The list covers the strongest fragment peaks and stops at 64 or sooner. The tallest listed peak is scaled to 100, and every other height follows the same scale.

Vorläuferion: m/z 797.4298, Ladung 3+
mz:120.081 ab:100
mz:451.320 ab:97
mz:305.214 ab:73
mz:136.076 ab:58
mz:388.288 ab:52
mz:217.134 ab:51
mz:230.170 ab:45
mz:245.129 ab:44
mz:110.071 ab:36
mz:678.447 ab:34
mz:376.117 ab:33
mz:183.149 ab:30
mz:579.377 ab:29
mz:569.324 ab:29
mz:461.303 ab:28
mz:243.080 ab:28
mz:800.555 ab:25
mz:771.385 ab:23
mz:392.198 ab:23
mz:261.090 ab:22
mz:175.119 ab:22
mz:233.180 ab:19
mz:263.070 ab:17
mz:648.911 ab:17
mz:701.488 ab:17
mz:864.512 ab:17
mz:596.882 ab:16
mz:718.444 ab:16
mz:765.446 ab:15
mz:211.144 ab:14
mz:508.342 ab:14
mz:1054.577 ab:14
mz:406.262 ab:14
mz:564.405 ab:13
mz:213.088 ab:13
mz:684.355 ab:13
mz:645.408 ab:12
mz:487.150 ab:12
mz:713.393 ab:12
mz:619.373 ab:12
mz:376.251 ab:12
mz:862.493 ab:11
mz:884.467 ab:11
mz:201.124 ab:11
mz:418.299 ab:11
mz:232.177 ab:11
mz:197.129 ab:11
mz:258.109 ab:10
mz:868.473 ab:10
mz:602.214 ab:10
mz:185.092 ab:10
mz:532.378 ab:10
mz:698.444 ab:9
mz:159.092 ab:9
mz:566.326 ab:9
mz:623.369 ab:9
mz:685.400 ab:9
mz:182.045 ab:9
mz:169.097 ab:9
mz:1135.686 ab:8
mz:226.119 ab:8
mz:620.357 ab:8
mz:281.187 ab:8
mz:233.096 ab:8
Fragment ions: 451.32 = y1 +K[TMTpro]; 579.38 = y2 +Q; 678.45 = y3 +V; 864.51 = y5 +GE; 648.91 = y6²⁺ +K[TMTpro]; 698.44 = y7²⁺ +V; 261.09 = b2 +[Acetyl]-SM; 602.21 = b5 +EDP; 243.08 = b2-H2O; 487.15 = b4-H2O; 233.10 = a2; 376.12 = internal-MED; 392.20 = internal-PFF; 619.37 = internal-K[TMTpro]GE; 718.44 = internal-VK[TMTpro]GE; 120.08 = imm F; 305.21 = whole tag
Suggested sequence: [Acetyl]-SMEDPFFVVK[TMTpro]GEVQK[TMTpro] (99%)
Modified residues: acetylation on the N-terminus, a TMTpro tag on K10 and a TMTpro tag on K15
Calculated monoisotopic mass: 2389.2849 Da
Explained intensity: 39%
Cleavages seen: 8 of 14
Protein's organism: Homo sapiens
Order not shown by the fragments: S1-M2, E3-P5, F6-V8, G11-E12

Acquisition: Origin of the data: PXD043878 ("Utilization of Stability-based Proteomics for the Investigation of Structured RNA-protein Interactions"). Organism: Homo sapiens. The sample: strain: LNCaP; material: nuclear lysate. The proteins underwent trypsin digestion. Instrument and fragmentation method: Orbitrap Exploris 480, HCD.